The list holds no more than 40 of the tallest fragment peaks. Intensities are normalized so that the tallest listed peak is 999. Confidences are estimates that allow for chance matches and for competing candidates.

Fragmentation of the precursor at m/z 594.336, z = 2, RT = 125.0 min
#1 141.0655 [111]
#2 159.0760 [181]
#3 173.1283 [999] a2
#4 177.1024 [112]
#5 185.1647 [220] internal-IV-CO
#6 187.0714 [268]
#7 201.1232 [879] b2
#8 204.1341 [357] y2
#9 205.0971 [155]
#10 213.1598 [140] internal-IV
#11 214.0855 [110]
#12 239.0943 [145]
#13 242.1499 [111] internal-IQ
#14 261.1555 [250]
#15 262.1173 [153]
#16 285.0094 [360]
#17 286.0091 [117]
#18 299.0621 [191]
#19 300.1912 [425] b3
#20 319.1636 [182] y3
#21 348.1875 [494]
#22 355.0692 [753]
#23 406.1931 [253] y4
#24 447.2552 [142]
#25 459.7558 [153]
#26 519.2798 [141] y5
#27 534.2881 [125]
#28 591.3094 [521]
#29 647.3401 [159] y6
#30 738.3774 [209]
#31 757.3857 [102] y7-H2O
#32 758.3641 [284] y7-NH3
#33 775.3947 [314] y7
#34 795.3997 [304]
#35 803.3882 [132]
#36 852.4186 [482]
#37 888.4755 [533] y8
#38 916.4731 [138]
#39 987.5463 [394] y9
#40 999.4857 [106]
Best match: SIVIQQLSN[Deamidated]GK
Confidence: 0.99
Chemical formula: C51H90N14O18 | Share of listed intensity explained: 49% | Bond coverage: 8 of 10 | Protein match: Dolichyl-diphosphooligosaccharide--protein glycosyltransferase 48 kDa subunit (DDOST, P39656) | Location: 334-344 | Protein's organism: Homo sapiens | Neutral mass: 1186.657 Da | Stretches of unproven order: S1-I2, G10-K11

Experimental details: The sample analysed here came from Homo sapiens. Experimental condition: strain: U2OS; material: whole cell lysate; method: SILAC (light vs heavy arginine), Q Exactive Top10 DDA. How were the ions fragmented? By HCD.